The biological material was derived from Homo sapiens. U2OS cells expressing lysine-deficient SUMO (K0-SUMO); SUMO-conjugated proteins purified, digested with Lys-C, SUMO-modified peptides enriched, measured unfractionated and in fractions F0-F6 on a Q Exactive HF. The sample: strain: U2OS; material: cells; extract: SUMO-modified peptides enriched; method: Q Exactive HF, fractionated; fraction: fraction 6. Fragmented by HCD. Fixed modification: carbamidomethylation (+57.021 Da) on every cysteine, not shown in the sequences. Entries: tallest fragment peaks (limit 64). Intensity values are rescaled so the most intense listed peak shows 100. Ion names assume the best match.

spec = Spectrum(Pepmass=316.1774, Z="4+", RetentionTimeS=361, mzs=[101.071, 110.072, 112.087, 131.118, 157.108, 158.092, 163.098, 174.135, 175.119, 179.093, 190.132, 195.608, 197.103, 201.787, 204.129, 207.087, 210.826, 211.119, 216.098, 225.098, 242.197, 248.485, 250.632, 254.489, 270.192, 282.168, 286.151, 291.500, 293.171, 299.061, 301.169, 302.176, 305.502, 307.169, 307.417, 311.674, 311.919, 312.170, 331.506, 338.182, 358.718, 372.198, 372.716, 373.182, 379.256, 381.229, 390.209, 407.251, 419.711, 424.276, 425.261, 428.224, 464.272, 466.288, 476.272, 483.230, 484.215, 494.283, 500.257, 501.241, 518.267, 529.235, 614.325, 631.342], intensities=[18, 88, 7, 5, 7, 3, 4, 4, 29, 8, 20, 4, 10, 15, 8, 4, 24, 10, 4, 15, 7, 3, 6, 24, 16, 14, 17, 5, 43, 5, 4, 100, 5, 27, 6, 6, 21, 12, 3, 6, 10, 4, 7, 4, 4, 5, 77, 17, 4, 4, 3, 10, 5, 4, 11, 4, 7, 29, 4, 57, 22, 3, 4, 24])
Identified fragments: {"175.119": "y(1) +R", "390.209": "y(3) +SQ", "195.608": "y(3)++", "518.267": "y(4) +Q", "428.224": "y(7)++ +SHL", "331.506": "y(8)+++ +H", "270.192": "b(2) +RL", "407.251": "b(3) +H", "204.129": "b(3)++", "494.283": "b(4) +S", "631.342": "b(5) +H", "211.119": "b(5)+++", "372.716": "b(6)++ +L", "291.500": "b(7)+++ +Q", "157.108": "y(1)-H2O", "158.092": "y(1)-NH3", "286.151": "y(2)-NH3", "372.198": "y(3)-H2O", "373.182": "y(3)-NH3", "500.257": "y(4)-H2O", "501.241": "y(4)-NH3", "250.632": "y(4)-H2O++", "419.711": "y(7)-NH3++", "476.272": "b(4)-H2O", "307.169": "b(5)-H2O++", "242.197": "a(2)", "379.256": "a(3)", "466.288": "a(4)", "311.674": "precursor-H2O++++", "311.919": "precursor-NH3++++", "197.103": "HS-CO internal", "207.087": "HS-H2O internal", "216.098": "QS internal", "225.098": "HS internal", "338.182": "LHS internal", "101.071": "imm. Q", "110.072": "imm. H", "112.087": "imm. R-NH3", "312.170": "precursor-NH3++++ iso1"}
Peptide call: RLHSHLQSQR (confidence 99%)
Formula: C52H88N22O15
Calculated mass: 1260.6800 Da
From protein: Bromodomain and PHD finger-containing protein 3 (BRPF3, Q9ULD4)
Position in protein: 522-531
Species: Homo sapiens
Precursor neutral mass: 1260.680 Da
Order not fixed by the main ion series: R1-L2, S8-Q9